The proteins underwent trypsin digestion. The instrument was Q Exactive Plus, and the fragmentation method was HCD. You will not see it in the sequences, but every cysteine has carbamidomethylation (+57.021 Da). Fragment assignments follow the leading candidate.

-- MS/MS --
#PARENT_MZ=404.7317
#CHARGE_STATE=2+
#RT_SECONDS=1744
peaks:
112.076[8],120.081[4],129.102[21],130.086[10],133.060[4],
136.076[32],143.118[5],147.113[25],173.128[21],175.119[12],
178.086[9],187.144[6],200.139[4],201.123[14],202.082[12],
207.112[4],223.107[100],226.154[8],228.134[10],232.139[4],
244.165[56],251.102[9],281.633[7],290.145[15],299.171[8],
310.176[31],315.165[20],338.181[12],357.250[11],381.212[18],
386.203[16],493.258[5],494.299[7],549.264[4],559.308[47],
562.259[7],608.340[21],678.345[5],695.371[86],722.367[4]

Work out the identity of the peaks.
695.371 y6
136.076 immonium Y
310.176 y2
147.113 y1
173.128 a2
608.340 y5
129.102 y1-H2O
315.165 b3
381.212 y3
386.203 int SNLA
201.123 b2
202.082 int SN
130.086 y1-NH3
228.134 int NL
299.171 int NLA
494.299 y4
678.345 y6-NH3
200.139 int NL-CO

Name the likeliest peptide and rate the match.
ISNLAYK
Est. probability: 99%
Other contenders: none in contention

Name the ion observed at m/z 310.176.
The ion y2 accounts for m/z 310.176: the last 2 residues (YK), charge 1+.

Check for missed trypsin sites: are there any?
No site was missed.

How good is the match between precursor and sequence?
Calculated m/z: 404.7318; error: -0.3 ppm.